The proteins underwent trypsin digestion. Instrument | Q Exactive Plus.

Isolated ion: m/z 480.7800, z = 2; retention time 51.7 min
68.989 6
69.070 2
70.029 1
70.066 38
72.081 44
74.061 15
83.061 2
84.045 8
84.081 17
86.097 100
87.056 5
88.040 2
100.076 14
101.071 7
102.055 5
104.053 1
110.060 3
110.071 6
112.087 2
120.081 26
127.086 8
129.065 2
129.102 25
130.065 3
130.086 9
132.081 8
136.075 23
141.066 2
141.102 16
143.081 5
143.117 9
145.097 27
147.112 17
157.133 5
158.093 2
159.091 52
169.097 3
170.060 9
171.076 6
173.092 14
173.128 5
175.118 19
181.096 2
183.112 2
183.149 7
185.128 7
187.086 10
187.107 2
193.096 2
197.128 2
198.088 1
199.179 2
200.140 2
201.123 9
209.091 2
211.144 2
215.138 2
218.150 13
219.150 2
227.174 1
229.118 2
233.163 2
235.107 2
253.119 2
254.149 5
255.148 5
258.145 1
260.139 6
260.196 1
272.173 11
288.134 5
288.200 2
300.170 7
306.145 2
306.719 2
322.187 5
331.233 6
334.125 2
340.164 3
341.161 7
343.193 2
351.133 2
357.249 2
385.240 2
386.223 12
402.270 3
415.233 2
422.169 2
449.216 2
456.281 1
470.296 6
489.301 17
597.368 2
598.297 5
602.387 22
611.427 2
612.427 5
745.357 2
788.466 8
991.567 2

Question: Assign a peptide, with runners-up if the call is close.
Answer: ATWLSALAK
Estimated confidence: very strong, 99%
Could also be: none

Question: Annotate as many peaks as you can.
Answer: 147.112 -> y1 | 218.150 -> y2 | 331.233 -> y3 | 402.270 -> y4 | 489.301 -> y5 | 602.387 -> y6 | 788.466 -> y7 | 173.092 -> b2 | 129.102 -> y1-H2O | 130.086 -> y1-NH3 | 200.140 -> y2-H2O | 201.123 -> y2-NH3 | 385.240 -> y4-NH3 | 386.223 -> y7-NH3 2+ | 341.161 -> b3-H2O | 145.097 -> a2 | 74.061 -> immonium T | 84.081 -> immonium K-NH3 | 86.097 -> immonium L/I | 159.091 -> immonium W

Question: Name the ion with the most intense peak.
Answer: mz=86.097; ion=immonium L/I; description=the immonium ion of leucine or isoleucine